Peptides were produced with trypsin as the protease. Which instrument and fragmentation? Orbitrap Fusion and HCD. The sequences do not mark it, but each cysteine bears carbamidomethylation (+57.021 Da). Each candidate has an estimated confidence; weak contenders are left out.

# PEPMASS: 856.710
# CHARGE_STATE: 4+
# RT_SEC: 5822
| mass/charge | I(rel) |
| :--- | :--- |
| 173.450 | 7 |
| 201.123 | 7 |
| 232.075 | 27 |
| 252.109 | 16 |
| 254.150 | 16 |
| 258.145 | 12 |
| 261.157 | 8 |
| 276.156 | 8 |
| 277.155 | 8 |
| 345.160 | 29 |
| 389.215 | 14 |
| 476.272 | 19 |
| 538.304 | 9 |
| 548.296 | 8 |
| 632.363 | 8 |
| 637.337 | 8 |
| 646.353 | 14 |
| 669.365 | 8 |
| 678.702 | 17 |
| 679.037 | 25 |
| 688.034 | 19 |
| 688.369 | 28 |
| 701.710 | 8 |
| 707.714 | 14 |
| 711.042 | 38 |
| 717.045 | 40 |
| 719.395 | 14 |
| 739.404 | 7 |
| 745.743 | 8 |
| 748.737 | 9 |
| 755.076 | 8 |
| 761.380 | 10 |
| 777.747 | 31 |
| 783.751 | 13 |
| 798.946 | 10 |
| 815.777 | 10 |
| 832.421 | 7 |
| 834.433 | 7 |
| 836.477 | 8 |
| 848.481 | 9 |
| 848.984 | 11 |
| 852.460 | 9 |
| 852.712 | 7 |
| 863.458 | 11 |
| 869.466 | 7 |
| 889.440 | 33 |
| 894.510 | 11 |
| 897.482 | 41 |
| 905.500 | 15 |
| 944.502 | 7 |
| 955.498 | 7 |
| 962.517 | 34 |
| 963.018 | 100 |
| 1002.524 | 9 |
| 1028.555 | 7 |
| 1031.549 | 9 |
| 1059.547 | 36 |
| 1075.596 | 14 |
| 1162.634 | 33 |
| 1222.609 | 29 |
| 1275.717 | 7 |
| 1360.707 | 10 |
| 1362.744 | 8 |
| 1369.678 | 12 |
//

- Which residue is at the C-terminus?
  It is lysine (K).

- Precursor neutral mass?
  Subtract 1.00728 from the m/z and multiply the result by 4: 3422.811 Da.

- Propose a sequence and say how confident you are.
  {"RVNEAVIDGYRPILVGGDHSISLGSVSGVSLEK": "confident, 99%"}

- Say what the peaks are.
  201.123 is int(SI), 258.145 is y2-18, 276.156 is y2, 476.272 is y4, 538.304 is y11^2+, 632.363 is y6, 637.337 is b11^2+, 669.365 is b6, 688.034 is b19^3+, 688.369 is b19^3+ 13C, 717.045 is b20^3+, 719.395 is y7, 783.751 is b22^3+, 798.946 is b14^2+, 848.481 is b15^2+, 848.984 is b15^2+ 13C, 852.460 is precursor-17^4+, 852.712 is precursor-17^4+ 13C, 869.466 is b25^3+, 897.482 is b8, 905.500 is y9, 944.502 is y10-18, 962.517 is y10, 963.018 is b18^2+, 1031.549 is b19^2+, 1075.596 is y11, 1162.634 is y12, 1275.717 is y13, 1362.744 is y14
Another precursor seems to contribute: ACLFYGLGADGTVGANK (2+, m/z 857.42): 232.075 is b2, 261.157 is y2, 345.160 is b3, 389.215 is y4, 646.353 is y7, 761.380 is y8, 832.421 is y9, 889.440 is y10, 1002.524 is y11, 1059.547 is y12, 1222.609 is y13, 1369.678 is y14